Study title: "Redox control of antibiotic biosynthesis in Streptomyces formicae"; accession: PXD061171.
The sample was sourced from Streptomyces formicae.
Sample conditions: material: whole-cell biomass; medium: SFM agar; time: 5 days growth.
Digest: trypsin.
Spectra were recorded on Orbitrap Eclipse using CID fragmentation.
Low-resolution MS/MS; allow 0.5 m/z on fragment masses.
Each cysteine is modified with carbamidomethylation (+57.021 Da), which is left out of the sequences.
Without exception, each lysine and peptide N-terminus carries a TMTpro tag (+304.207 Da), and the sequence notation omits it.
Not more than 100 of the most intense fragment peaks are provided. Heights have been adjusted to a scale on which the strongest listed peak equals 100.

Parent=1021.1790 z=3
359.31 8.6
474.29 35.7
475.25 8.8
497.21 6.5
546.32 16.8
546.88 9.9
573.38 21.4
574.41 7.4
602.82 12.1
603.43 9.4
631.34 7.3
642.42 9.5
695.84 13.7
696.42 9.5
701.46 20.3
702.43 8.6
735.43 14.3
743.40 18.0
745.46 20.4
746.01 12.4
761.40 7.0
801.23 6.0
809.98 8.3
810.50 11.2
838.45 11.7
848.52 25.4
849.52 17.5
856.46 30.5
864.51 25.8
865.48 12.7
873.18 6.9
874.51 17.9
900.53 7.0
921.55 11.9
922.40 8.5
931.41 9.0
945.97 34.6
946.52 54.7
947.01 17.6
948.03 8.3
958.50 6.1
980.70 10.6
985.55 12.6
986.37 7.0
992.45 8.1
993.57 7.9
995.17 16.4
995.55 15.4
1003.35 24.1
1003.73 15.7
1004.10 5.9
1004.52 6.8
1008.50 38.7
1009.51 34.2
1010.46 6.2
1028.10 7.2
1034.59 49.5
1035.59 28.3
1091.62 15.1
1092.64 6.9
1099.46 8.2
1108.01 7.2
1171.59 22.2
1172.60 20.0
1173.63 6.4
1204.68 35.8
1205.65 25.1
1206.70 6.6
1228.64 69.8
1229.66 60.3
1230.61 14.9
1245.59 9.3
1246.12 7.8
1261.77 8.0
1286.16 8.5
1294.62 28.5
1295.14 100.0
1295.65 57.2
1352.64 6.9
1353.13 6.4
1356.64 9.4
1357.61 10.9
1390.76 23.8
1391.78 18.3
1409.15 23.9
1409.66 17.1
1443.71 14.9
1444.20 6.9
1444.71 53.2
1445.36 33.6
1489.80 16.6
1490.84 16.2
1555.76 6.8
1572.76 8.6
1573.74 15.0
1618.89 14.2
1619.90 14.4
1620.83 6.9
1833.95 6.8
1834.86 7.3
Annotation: 359.31: y3 +LAR, 474.29: y4 +D, 573.38: y5 +V, 701.46: y6 +Q, 848.52: y7 +F, 1008.50: y8 +C, 1171.59: y9 +Y, 1228.64: y10 +G, 1356.64: y11 +Q, 1443.71: y12 +S, 1572.76: y13 +E, 1099.46: y20++, 735.43: b4, 864.51: b5 +E, 921.55: b6 +G, 1034.59: b7 +L, 1091.62: b8 +G, 1204.68: b9 +L, 1261.77: b10 +G, 631.34: b10++, 1390.76: b11 +E, 1489.80: b12 +V, 745.46: b12++, 1618.89: b13 +E, 809.98: b13++, 1833.95: b15 +SQ, 945.97: b16++ +G, 1108.01: b18++ +YC, 1245.59: b20++ +FQ, 1294.62: b21++ +V, 1352.64: b22++ +D, 1444.20: b24++ +LA, 1555.76: y13-NH3, 475.25: y4 M+1, 574.41: y5 M+1, 702.43: y6 M+1, 849.52: y7 M+1, 865.48: b5 M+1, 922.40: b6 M+1, 1035.59: b7 M+1, 1092.64: b8 M+1, 1172.60: y9 M+1, 1205.65: b9 M+1, 1229.66: y10 M+1, 1391.78: b11 M+1, 1490.84: b12 M+1, 1619.90: b13 M+1, 1834.86: b15 M+1
Suggested sequence: SETLEGLGLGEVESQGYCFQVDLAR (prob. 99%)
Mods: only the fixed ones; Formula: C126[13C]7H210N32[15N]2O46S; Calculated mass: 3060.5035 Da; Explained intensity: 51%; Residues whose order the peaks leave open: S1-L4, L23-A24